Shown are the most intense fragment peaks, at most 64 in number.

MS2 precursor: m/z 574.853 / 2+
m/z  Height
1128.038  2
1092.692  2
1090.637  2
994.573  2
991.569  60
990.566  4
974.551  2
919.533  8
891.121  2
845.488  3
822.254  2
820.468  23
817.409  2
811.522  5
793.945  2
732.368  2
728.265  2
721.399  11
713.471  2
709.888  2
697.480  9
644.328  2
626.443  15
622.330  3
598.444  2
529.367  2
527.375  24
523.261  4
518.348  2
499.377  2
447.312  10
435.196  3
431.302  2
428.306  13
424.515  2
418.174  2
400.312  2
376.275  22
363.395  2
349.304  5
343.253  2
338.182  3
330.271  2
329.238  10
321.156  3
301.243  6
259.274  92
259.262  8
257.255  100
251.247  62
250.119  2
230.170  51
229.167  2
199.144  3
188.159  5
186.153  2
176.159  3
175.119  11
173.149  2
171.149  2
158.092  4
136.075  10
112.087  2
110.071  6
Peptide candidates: {"(tmt)-VVVVANYR": "almost certain, 99%"}
Modifications: a TMT 6/10/11-plex tag on the N-terminus | Chemical formula: C50[13C]4H90N13[15N]O13 | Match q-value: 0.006 | Observed mass: 1147.691 Da
Fragment assignments:
175.119	y(1)
338.182	y(2)
523.261	y(4)
622.330	y(5)
721.399	y(6)
820.468	y(7)
329.238	b(1)
428.306	b(2)
527.375	b(3)
626.443	b(4)
697.480	b(5)
811.522	b(6)
158.092	y(1)-NH3
321.156	y(2)-NH3
435.196	y(3)-NH3
301.243	a(1)
400.312	a(2)
499.377	a(3)
598.444	a(4)
112.087	Imm-R-NH3
136.075	Imm-Y
230.170	whole tag

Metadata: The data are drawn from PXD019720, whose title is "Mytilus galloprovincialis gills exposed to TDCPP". In terms of species, the sample is from Mytilus galloprovincialis. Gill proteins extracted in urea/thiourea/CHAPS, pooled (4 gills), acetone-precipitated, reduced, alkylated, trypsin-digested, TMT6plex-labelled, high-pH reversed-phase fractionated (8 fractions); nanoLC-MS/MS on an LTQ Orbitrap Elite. Recorded for this sample: run type: fraction series; material: gills; mixed conditions: control, solvent control (acetone) and TDCPP 10 µg/L at 7 and 28 days; extract: high pH reversed-phase peptide fraction; fraction: fraction 6. For digestion, trypsin was used. Spectrometer: LTQ Orbitrap Elite.